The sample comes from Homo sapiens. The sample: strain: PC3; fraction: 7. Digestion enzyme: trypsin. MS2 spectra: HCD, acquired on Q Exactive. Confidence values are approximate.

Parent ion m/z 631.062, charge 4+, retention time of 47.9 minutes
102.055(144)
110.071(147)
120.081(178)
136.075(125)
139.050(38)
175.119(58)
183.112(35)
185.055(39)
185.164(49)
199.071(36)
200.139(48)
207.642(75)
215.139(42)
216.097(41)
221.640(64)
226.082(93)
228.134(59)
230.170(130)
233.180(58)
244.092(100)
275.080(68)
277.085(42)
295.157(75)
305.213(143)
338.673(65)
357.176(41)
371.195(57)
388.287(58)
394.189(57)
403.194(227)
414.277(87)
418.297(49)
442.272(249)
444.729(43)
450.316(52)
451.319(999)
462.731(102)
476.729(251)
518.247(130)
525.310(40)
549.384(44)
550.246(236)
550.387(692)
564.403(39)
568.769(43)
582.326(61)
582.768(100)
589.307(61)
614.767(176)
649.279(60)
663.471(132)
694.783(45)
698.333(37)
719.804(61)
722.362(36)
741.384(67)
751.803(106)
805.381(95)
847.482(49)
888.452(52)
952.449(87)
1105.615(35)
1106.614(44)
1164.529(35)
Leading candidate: [TMTpro]-HM[Oxidation]SEFM[Oxidation]EC[Carbamidomethyl]NLNELVK[TMTpro]
Chance of being right: 99%
Chemical formula: C95[13C]14H175N23[15N]4O34S3
Share of listed intensity explained: 74%
Bond coverage: 12 of 14
Source protein: Proteasome subunit alpha type-1 (PSMA1, P25786)
Residues: 175-189
Protein's organism: Homo sapiens
Measured neutral mass: 2520.219 Da
Annotated peaks: 102.055 = Imm-E, 110.071 = Imm-H, 120.081 = Imm-F, 200.139 = int(NL-CO), 216.097 = int(NE-CO), 221.640 = b1++, 226.082 = int(NE-H2O), 228.134 = int(NL), 244.092 = int(NE), 275.080 = int(C[Carbamidomethyl]N), 277.085 = int(M[Oxidation]E), 295.157 = b2++, 305.213 = whole tag, 338.673 = b3++, 357.176 = int(LNE), 394.189 = b4-H2O++, 403.194 = b4++, 414.277 = a1, 442.272 = b1, 451.319 = y1, 476.729 = b5++, 525.310 = b2-CH4SO, 550.246 = b6++, 550.387 = y2, 589.307 = b2, 614.767 = b7++, 663.471 = y3, 694.783 = b8++, 741.384 = b4-CH4SO, 751.803 = b9++, 805.381 = b4, 888.452 = b5-CH4SO, 952.449 = b5, 1164.529 = b7-CH4SO